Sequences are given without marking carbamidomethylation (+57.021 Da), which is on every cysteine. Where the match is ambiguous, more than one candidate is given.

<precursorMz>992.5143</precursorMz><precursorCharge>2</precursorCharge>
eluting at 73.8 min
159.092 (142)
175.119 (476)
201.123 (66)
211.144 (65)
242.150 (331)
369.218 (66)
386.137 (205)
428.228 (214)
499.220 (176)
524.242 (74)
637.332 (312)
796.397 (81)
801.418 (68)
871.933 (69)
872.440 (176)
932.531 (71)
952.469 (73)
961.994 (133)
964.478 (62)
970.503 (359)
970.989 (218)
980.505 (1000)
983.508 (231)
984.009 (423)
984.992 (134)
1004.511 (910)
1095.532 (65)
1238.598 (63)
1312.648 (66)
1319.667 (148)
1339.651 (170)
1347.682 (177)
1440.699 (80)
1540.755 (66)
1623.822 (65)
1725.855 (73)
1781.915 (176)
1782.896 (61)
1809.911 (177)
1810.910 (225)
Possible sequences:
* LQWVQLVDLTEIYGER + a sodium ion in place of a proton (+21.982 Da) (site open) (low)
Neutral mass: 1983.014 Da
Assigned peaks:
159.092 (142) [imm(W)]
175.119 (476) [y1]
201.123 (66) [?]
211.144 (65) [?]
242.150 (331) [b2]
369.218 (66) [?]
386.137 (205) [?]
428.228 (214) [b3]
499.220 (176) [?]
524.242 (74) [y4]
637.332 (312) [y5]
796.397 (81) [?]
801.418 (68) [?]
871.933 (69) [y14^2+]
872.440 (176) [?]
932.531 (71) [?]
952.469 (73) [?]
961.994 (133) [?]
964.478 (62) [?]
970.503 (359) [?]
970.989 (218) [?]
980.505 (1000) [y8]
983.508 (231) [precursor-H2O^2+]
984.009 (423) [precursor-NH3^2+]
984.992 (134) [?]
1004.511 (910) [b8]
1095.532 (65) [?]
1238.598 (63) [?]
1312.648 (66) [y11-NH3]
1319.667 (148) [?]
1339.651 (170) [?]
1347.682 (177) [b11]
1440.699 (80) [y12-NH3]
1540.755 (66) [?]
1623.822 (65) [b13]
1725.855 (73) [y14-NH3]
1781.915 (176) [a15]
1782.896 (61) [?]
1809.911 (177) [b15]
1810.910 (225) [b15 13C]

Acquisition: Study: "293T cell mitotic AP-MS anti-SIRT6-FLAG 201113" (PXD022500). The specimen is from Homo sapiens. Sample details: strain: HEK293T; material: cells; treatment: paclitaxel (mitotic arrest); time: mitosis; medium: DMEM with 10% fetal bovine serum; extract: anti-FLAG immunoprecipitation, in-gel digest. Cleavage enzyme: trypsin. Tandem mass spectra were obtained on Q Exactive HF by means of HCD fragmentation.